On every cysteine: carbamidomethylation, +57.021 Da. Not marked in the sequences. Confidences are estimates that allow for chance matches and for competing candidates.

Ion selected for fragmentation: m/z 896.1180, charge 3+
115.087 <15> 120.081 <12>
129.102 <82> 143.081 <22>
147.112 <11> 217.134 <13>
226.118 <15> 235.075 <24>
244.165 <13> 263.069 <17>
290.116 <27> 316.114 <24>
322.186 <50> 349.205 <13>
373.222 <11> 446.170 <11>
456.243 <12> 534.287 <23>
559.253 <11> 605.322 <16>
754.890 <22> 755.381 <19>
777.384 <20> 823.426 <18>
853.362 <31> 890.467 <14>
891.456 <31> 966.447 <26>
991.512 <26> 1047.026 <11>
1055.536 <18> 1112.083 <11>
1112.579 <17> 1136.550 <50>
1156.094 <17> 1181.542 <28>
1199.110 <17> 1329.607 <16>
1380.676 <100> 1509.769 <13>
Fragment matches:
147.112	y1 +K
349.205	y3 +TT
534.287	y5 +GQ
605.322	y6 +A
823.426	y8 +AF
1136.550	y11 +PSE
1380.676	y13 +PF
754.890	y14(2+) +K
891.456	y17(2+) +SSV
991.512	y19(2+) +SI
1055.536	y20(2+) +Q
1112.083	y21(2+) +L
1199.110	y23(2+) +SS
143.081	b2 +AA
290.116	b3 +M(+15.99)
129.102	y1-H2O
1047.026	y20-NH3(2+)
226.118	b3-CH4SO
446.170	b5-H2O
559.253	b6-H2O
115.087	a2
235.075	int. M(+15.99)S
373.222	int. KPF
120.081	imm(F)
1112.579	y21(2+) iso1
Possible sequences: {"AAM(+15.99)SSLQSISSVKPFPSEAFAGQTTK": "99%"}
PTMs: oxidation on M3 | Calculated mass: 2685.3320 Da | Matched intensity: 66% | Cleavages seen: 14 of 25 | Measured neutral mass: 2685.332 Da | Order taken from the database: S8-I9, S10-V12, P14-F15, P16-E18, A19-F20, G22-Q23

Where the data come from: Peptides were produced with trypsin as the protease. The instrument was Q Exactive, and the fragmentation method was HCD.